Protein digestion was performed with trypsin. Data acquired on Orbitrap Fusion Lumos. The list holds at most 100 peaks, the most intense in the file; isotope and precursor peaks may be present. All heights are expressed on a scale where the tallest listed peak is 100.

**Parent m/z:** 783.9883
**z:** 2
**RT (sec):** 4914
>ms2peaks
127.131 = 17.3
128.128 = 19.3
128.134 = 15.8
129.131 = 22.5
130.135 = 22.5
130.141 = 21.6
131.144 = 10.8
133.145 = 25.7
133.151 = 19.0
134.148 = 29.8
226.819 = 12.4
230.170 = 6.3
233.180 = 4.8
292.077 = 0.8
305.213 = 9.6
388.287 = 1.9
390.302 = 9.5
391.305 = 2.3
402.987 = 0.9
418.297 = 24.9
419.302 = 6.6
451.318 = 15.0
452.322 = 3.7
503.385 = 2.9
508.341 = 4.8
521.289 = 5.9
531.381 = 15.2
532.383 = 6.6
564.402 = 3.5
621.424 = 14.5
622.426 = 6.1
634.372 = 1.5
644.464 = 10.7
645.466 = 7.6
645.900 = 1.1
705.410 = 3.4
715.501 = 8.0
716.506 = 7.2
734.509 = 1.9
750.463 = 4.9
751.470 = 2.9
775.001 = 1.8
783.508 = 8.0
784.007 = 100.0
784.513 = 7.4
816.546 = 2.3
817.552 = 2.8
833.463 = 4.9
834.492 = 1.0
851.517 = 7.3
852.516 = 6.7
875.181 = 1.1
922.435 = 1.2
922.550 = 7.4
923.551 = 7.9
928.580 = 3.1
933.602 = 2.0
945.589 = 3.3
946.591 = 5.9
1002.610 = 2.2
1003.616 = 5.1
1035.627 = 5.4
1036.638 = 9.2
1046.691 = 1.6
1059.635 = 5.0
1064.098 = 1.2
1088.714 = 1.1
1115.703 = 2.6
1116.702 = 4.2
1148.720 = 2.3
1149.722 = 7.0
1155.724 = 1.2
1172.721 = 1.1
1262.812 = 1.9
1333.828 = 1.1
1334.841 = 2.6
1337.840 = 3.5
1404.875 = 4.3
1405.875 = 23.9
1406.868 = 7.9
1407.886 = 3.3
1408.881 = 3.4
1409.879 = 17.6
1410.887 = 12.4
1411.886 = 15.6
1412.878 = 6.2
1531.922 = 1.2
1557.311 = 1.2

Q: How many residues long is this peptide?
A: Number of residues: 9.

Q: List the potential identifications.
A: (tmtpro)-TDIAQLLGK(tmtpro)
Confidence: 99%

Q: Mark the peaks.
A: 127.131 [reporter ion], 128.128 [reporter ion], 128.134 [reporter ion], 129.131 [reporter ion], 130.135 [reporter ion], 130.141 [reporter ion], 131.144 [reporter ion], 133.145 [reporter ion], 133.151 [reporter ion], 134.148 [reporter ion], 305.213 [cleaved tag], 451.318 [y1], 452.322 [y1+i], 508.341 [y2], 521.289 [b2], 621.424 [y3], 622.426 [y3+i], 634.372 [b3], 705.410 [b4], 734.509 [y4], 833.463 [b5], 933.602 [y6], 1046.691 [y7], 1059.635 [b7]

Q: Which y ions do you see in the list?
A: y1, y2, y3, y4, y6 and y7.